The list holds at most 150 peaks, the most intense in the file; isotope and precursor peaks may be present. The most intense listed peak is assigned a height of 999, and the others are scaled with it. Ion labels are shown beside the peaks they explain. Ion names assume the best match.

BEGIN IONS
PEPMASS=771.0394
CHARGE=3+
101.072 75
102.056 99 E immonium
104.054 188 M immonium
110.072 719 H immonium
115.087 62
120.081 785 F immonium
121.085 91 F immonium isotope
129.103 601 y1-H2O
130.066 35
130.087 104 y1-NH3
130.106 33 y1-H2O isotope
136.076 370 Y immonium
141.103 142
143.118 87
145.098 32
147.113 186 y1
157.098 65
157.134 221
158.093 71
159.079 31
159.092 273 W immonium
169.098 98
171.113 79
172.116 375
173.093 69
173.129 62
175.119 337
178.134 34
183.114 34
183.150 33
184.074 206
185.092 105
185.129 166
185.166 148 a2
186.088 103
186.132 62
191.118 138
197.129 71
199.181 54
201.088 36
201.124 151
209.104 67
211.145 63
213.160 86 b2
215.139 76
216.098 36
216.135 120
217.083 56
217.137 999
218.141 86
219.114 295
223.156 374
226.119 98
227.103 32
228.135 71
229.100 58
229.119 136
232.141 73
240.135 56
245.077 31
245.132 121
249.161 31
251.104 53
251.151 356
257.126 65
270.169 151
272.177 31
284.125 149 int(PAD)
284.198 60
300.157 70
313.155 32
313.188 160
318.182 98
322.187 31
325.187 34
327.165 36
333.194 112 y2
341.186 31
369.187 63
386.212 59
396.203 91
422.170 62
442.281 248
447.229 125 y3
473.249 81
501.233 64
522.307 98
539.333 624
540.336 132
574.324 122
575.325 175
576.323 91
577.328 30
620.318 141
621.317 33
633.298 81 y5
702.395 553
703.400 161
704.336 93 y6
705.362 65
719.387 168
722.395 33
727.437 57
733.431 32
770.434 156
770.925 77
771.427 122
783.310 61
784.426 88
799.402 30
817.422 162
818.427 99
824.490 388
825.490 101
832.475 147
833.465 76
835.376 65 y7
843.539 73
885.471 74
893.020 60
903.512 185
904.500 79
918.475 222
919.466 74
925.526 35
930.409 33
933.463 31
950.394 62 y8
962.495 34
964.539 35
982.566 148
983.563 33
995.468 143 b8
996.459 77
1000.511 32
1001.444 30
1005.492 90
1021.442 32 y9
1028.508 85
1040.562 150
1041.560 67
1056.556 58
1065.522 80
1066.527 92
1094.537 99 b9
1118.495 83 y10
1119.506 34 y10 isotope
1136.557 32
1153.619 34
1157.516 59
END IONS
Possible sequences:
1) VLFYGHYDVVPADMAGENWK [90%]
Chemical formula: C108H151N25O30S | Precursor mass error: +8.0 ppm | Share of listed intensity explained: 26% | Backbone bonds with an ion: 12 of 19 | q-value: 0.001 | Protein match: Beta-Ala-His dipeptidase (arg-15, Q7S5Y4) | Residues: 485-504 | Protein's organism: Neurospora crassa | Order not shown by the fragments: V1-L2, F3-D8, G16-E17

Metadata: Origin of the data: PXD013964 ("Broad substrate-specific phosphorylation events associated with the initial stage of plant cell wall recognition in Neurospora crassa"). The origin of the sample is Neurospora crassa. Sample details: strain: FGSC 2489; genotype: wild type; medium: Vogel's salts, pre-grown on 2% sucrose; treatment: cellobiose; dose: 0.5%; time: 2 minute. Enzyme used for proteolysis: trypsin. The instrument in this experiment was Q Exactive.